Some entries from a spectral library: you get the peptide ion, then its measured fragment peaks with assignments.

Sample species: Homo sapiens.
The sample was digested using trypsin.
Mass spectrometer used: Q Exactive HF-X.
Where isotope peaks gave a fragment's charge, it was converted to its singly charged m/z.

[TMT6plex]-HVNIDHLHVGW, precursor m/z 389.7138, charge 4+
106.887 Th / 13
109.503 Th / 19
110.071 Th / 999 "immonium H"
112.376 Th / 15
118.503 Th / 16
132.081 Th / 66
135.292 Th / 15
136.076 Th / 21
146.060 Th / 96
159.092 Th / 294 "immonium W"
170.060 Th / 71
170.121 Th / 203
173.149 Th / 54
173.283 Th / 17
175.119 Th / 15
184.118 Th / 41 "b1^2"
188.070 Th / 582
200.139 Th / 44
204.764 Th / 15
205.097 Th / 100 "y1"
209.140 Th / 47 "internal-HV-CO"
216.113 Th / 39
220.973 Th / 15
223.155 Th / 39 "internal-HL-CO"
226.624 Th / 22
230.170 Th / 149 "cleaved tag"
237.134 Th / 24 "internal-HV"
251.150 Th / 47 "internal-HL"
253.093 Th / 18 "internal-DH"
255.973 Th / 36
262.118 Th / 52 "y2"
268.163 Th / 44
276.675 Th / 15
292.506 Th / 16
309.976 Th / 27
339.234 Th / 88 "a1"
348.166 Th / 33
362.206 Th / 52
366.177 Th / 36 "internal-IDH"
367.228 Th / 358 "b1"
370.199 Th / 28
391.848 Th / 16
406.375 Th / 46
406.395 Th / 33
450.259 Th / 55
466.297 Th / 99 "b2"
503.235 Th / 18 "internal-DHLH"
515.803 Th / 29
556.804 Th / 16
580.339 Th / 232 "b3"
678.510 Th / 16
683.238 Th / 32
693.425 Th / 20 "b4"
808.451 Th / 360 "b5"
917.514 Th / 92 "a6"
927.494 Th / 88 "b6-H2O"
945.509 Th / 414 "b6"
1015.870 Th / 19
1130.865 Th / 25
1285.287 Th / 19
1441.318 Th / 18
Confidence: 0.99

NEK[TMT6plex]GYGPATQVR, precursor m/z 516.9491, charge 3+
101.071 Th / 26 "immonium Q"
102.055 Th / 92 "immonium E"
110.071 Th / 66
115.087 Th / 25
136.076 Th / 476 "immonium Y"
141.102 Th / 44
155.081 Th / 66
156.077 Th / 51
157.061 Th / 32
157.125 Th / 39
158.092 Th / 61 "y1-NH3"
166.061 Th / 20
169.097 Th / 41
171.077 Th / 29
173.150 Th / 24
175.119 Th / 297 "y1"
175.157 Th / 23
176.160 Th / 56
181.061 Th / 34
185.056 Th / 33
186.153 Th / 25
188.160 Th / 37
193.097 Th / 73
199.071 Th / 58
213.567 Th / 96
213.576 Th / 35
216.098 Th / 134 "a2"
225.043 Th / 25
226.082 Th / 50 "b2-H2O"
226.119 Th / 28 "internal-GPA"
230.114 Th / 31
230.170 Th / 747 "cleaved tag"
239.095 Th / 46
244.093 Th / 75 "b2"
248.181 Th / 26
255.146 Th / 40
257.161 Th / 38 "y2-NH3"
271.661 Th / 56
288.203 Th / 179
292.667 Th / 37 "b3-NH3^2"
301.179 Th / 40 "b3^2"
313.243 Th / 96
327.189 Th / 40 "y6-H2O^2"
330.270 Th / 108
331.218 Th / 47
334.137 Th / 29
366.203 Th / 22
367.232 Th / 104
376.275 Th / 92
380.196 Th / 21
388.240 Th / 32
402.246 Th / 26 "y3"
415.287 Th / 34
432.266 Th / 63
432.313 Th / 56
480.314 Th / 55
487.308 Th / 47
503.294 Th / 178 "y4"
504.337 Th / 36
508.291 Th / 31
526.320 Th / 33
550.355 Th / 57
554.313 Th / 38
556.322 Th / 28 "y5-H2O"
572.326 Th / 29
574.330 Th / 267 "y5"
575.374 Th / 28
578.352 Th / 24 "internal-K[TMT6plex]GY"
601.353 Th / 28 "b3"
609.359 Th / 28
615.366 Th / 25
635.374 Th / 25 "internal-K[TMT6plex]GYG"
641.347 Th / 56 "b4-NH3"
658.372 Th / 124 "b4"
671.383 Th / 390 "y6"
689.381 Th / 40
711.381 Th / 37 "y7-NH3"
719.400 Th / 22
728.405 Th / 484 "y7"
745.409 Th / 41
746.331 Th / 40
793.442 Th / 53
875.477 Th / 22
891.470 Th / 45 "y8"
948.488 Th / 98 "y9"
958.589 Th / 79
1032.607 Th / 286
1116.714 Th / 197
1190.715 Th / 49
1217.765 Th / 77
1231.719 Th / 88
1235.724 Th / 42
1237.740 Th / 38
1305.748 Th / 174 "y10"
1318.814 Th / 60
1326.842 Th / 34
1345.820 Th / 110
1372.834 Th / 42
1390.850 Th / 999
1444.779 Th / 55
Confidence: 0.99

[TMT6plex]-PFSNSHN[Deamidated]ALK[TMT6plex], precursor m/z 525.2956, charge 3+
101.071 Th / 26
102.055 Th / 88
110.071 Th / 999 "immonium H"
111.055 Th / 18
112.087 Th / 20
113.071 Th / 17
115.087 Th / 17
116.071 Th / 48
120.081 Th / 52 "immonium F"
136.076 Th / 125
155.082 Th / 15
156.077 Th / 20
157.133 Th / 27
158.092 Th / 38
166.086 Th / 27
171.098 Th / 16
173.150 Th / 23
175.119 Th / 150
175.156 Th / 45
177.099 Th / 18
178.053 Th / 59
179.093 Th / 30
181.108 Th / 33
183.113 Th / 22
186.153 Th / 16
187.071 Th / 21 "internal-N[Deamidated]A"
188.160 Th / 60
195.077 Th / 14
197.103 Th / 36 "internal-SH-CO"
199.071 Th / 17
201.123 Th / 16
210.025 Th / 43
212.103 Th / 15
213.315 Th / 16
213.324 Th / 94
214.119 Th / 30
220.150 Th / 29
223.652 Th / 14
225.098 Th / 38 "internal-SH"
229.167 Th / 34
230.170 Th / 718 "cleaved tag"
239.123 Th / 35
241.082 Th / 21
248.181 Th / 121
253.093 Th / 81 "internal-HN[Deamidated]"
257.134 Th / 33
268.151 Th / 82
301.207 Th / 35
313.244 Th / 22
322.114 Th / 16 "internal-SHN[Deamidated]-H2O"
324.130 Th / 17 "internal-HN[Deamidated]A"
331.254 Th / 18
340.124 Th / 22 "internal-SHN[Deamidated]"
341.250 Th / 54
366.230 Th / 399
369.245 Th / 97
376.276 Th / 467 "y1"
386.260 Th / 38
388.195 Th / 198
393.234 Th / 52
410.220 Th / 123
427.721 Th / 56
432.219 Th / 19
440.318 Th / 65
446.296 Th / 48 "a2"
450.231 Th / 28 "b6^2"
463.308 Th / 26
468.313 Th / 66
474.291 Th / 128 "b2"
489.360 Th / 175 "y2"
505.318 Th / 19
506.317 Th / 36
533.328 Th / 18 "a3"
543.311 Th / 47 "b3-H2O"
556.329 Th / 27
560.397 Th / 253 "y3"
561.324 Th / 124 "b3"
595.283 Th / 32
635.357 Th / 55
643.396 Th / 25
647.372 Th / 62 "a4"
657.355 Th / 38 "b4-H2O"
675.364 Th / 292 "b4"
675.422 Th / 226 "y4"
686.404 Th / 16
700.395 Th / 14
704.382 Th / 22
734.403 Th / 172 "a5"
744.388 Th / 74 "b5-H2O"
754.440 Th / 26
762.398 Th / 239 "b5"
812.481 Th / 19 "y5"
836.424 Th / 29
871.461 Th / 72
893.515 Th / 43
942.498 Th / 32
997.458 Th / 28 "b7-NH3"
1014.484 Th / 211 "b7"
1100.636 Th / 21
1103.627 Th / 17
Confidence: 0.99

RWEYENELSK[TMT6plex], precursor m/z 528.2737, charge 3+
101.071 Th / 36
102.055 Th / 203 "immonium E"
104.053 Th / 23
110.071 Th / 429
112.087 Th / 50 "immonium R-NH3"
116.071 Th / 37
120.081 Th / 146
133.043 Th / 30
136.076 Th / 280 "immonium Y"
156.123 Th / 24
157.109 Th / 42
157.133 Th / 43
158.092 Th / 48
159.133 Th / 29
173.150 Th / 55
175.119 Th / 210
175.156 Th / 21
176.160 Th / 33
181.061 Th / 19
181.097 Th / 23
185.056 Th / 21
186.153 Th / 29
188.160 Th / 36
197.128 Th / 22
199.071 Th / 20
201.123 Th / 21
209.056 Th / 23
216.098 Th / 25
223.156 Th / 28 "y2-H2O^2"
223.627 Th / 25
226.082 Th / 74
230.170 Th / 697 "cleaved tag"
235.083 Th / 22
243.134 Th / 19
244.093 Th / 49
245.077 Th / 20
247.197 Th / 22
248.181 Th / 282
251.150 Th / 26
279.134 Th / 81
298.166 Th / 51
310.103 Th / 29
315.260 Th / 20
334.700 Th / 23
343.189 Th / 59 "b2"
343.254 Th / 62
344.213 Th / 52 "y4-H2O^2"
347.690 Th / 31
348.698 Th / 33
376.276 Th / 532 "y1"
386.259 Th / 20
412.213 Th / 41
429.303 Th / 32
433.298 Th / 34
444.234 Th / 51 "a3"
455.286 Th / 45
457.297 Th / 69
463.308 Th / 999 "y2"
472.230 Th / 207 "b3"
475.344 Th / 55
479.780 Th / 60
480.313 Th / 42
491.302 Th / 45
523.344 Th / 29
558.382 Th / 48 "y3-H2O"
559.331 Th / 24
574.285 Th / 35
576.393 Th / 193 "y3"
604.368 Th / 38
607.300 Th / 55 "a4"
635.293 Th / 170 "b4"
647.376 Th / 27
677.330 Th / 23
706.321 Th / 43
736.342 Th / 44 "a5"
737.344 Th / 59
764.338 Th / 87 "b5"
765.340 Th / 116
833.359 Th / 25
850.386 Th / 22 "a6"
851.388 Th / 37
878.380 Th / 84 "b6"
879.382 Th / 134
899.556 Th / 23
900.572 Th / 31
901.051 Th / 21
979.428 Th / 88 "a7"
980.429 Th / 157
991.399 Th / 30
1007.422 Th / 176 "b7"
1055.573 Th / 102
1147.679 Th / 21
1427.864 Th / 39
1518.915 Th / 40
1583.552 Th / 139
1776.072 Th / 27
1794.088 Th / 115
1881.177 Th / 35
1951.218 Th / 118
1953.218 Th / 360
Confidence: 0.99

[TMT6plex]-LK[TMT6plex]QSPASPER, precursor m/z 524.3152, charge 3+
110.071 Th / 22
112.087 Th / 22 "immonium R-NH3"
116.070 Th / 25
155.126 Th / 10
157.108 Th / 10 "y1-H2O"
158.092 Th / 31 "y1-NH3"
173.149 Th / 14
175.119 Th / 268 "y1"
176.160 Th / 17
185.092 Th / 12
186.153 Th / 15
188.159 Th / 13
199.108 Th / 23
213.381 Th / 45
227.102 Th / 41
230.170 Th / 200 "cleaved tag"
244.129 Th / 12
256.129 Th / 13 "internal-SPA"
287.135 Th / 14 "y2-NH3"
313.243 Th / 11
315.258 Th / 27 "a1"
341.181 Th / 14
343.253 Th / 41 "b1"
366.176 Th / 13
376.275 Th / 32
384.187 Th / 98 "y3-NH3"
400.791 Th / 26
401.214 Th / 35 "y3"
401.292 Th / 30
414.789 Th / 40 "b3^2"
471.219 Th / 18 "y4-NH3"
473.292 Th / 10
488.245 Th / 29 "y4"
493.335 Th / 13
518.977 Th / 20
559.282 Th / 26 "y5"
575.287 Th / 15
617.339 Th / 21
656.335 Th / 143 "y6"
662.319 Th / 16
672.517 Th / 33 "a2"
674.451 Th / 13
698.895 Th / 28
700.511 Th / 47 "b2"
743.368 Th / 50 "y7"
758.478 Th / 11
829.573 Th / 46
854.406 Th / 11 "y8-NH3"
871.424 Th / 14 "y8"
872.428 Th / 21
887.608 Th / 107 "a4"
897.593 Th / 22 "b4-H2O"
915.602 Th / 166 "b4"
926.564 Th / 11
1013.597 Th / 15
1016.605 Th / 12
1055.698 Th / 72 "a6"
1071.554 Th / 10
1083.693 Th / 168 "b6"
1126.733 Th / 11
1143.733 Th / 94
1153.717 Th / 79
1171.728 Th / 181
1184.641 Th / 25
1229.688 Th / 83
1238.654 Th / 24
1244.671 Th / 14
1255.679 Th / 81
1257.676 Th / 47
1262.693 Th / 75
1342.773 Th / 61
1369.832 Th / 14
1384.792 Th / 49
1394.795 Th / 16
1397.817 Th / 52
1399.789 Th / 28
1413.805 Th / 570
1416.812 Th / 319
1441.798 Th / 13
1541.923 Th / 22
1571.934 Th / 999
Confidence: 0.99